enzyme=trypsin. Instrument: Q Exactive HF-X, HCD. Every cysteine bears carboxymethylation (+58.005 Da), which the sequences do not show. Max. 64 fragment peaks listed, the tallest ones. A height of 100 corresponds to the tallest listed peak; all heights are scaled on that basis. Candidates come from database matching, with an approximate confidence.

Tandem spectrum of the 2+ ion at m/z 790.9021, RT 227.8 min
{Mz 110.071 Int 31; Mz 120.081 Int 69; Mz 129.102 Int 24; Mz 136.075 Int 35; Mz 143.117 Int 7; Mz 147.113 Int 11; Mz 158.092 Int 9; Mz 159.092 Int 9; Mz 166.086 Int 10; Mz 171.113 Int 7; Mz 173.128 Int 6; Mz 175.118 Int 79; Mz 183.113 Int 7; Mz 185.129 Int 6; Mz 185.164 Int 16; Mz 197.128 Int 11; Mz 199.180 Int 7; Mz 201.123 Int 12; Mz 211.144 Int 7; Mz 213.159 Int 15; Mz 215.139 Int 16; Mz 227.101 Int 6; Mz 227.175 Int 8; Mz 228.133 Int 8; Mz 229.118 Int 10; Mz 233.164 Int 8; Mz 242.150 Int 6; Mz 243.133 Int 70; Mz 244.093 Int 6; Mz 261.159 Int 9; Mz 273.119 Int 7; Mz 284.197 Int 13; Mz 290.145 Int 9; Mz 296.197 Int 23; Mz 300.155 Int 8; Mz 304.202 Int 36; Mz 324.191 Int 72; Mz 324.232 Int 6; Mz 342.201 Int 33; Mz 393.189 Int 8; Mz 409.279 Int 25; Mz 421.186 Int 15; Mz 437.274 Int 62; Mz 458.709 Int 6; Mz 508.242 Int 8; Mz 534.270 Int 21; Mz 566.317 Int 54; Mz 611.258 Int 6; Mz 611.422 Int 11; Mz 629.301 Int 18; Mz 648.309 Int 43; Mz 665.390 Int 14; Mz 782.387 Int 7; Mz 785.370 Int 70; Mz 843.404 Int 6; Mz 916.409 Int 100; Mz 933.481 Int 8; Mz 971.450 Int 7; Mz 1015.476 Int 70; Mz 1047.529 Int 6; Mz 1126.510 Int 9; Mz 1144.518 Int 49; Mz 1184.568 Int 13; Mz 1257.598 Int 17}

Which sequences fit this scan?
[Gln->pyro-Glu]-QLVLEVMHNLMDR [very high]

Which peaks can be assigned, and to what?
y7 916.409
y1 175.118
b3 324.191
internal LE 243.133
y6 785.370
y8 1015.476
b4 437.274
b5 566.317
y9 1144.518
y5 648.309
internal VLE 342.201
imm H 110.071
a4 409.279
a3 296.197
y4 534.270
y10++ 629.301
y10 1257.598
internal LE-CO 215.139
internal LV-CO 185.164
y3 421.186
internal LV 213.159
b6 665.390
internal EV-CO 201.123
a2 197.128
internal EV 229.118
y2 290.145
y1-NH3 158.092
y9-H2O 1126.510
internal NL 228.133
y6++ 393.189
b8 933.481
y8++ 508.242
y2-NH3 273.119
prec-NH3++ 782.387
b9 1047.529
y7++ 458.709

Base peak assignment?
The ion y7 gives the peak at m/z 916.409; it corresponds to the last 7 residues (MHNLMDR), charge 1+.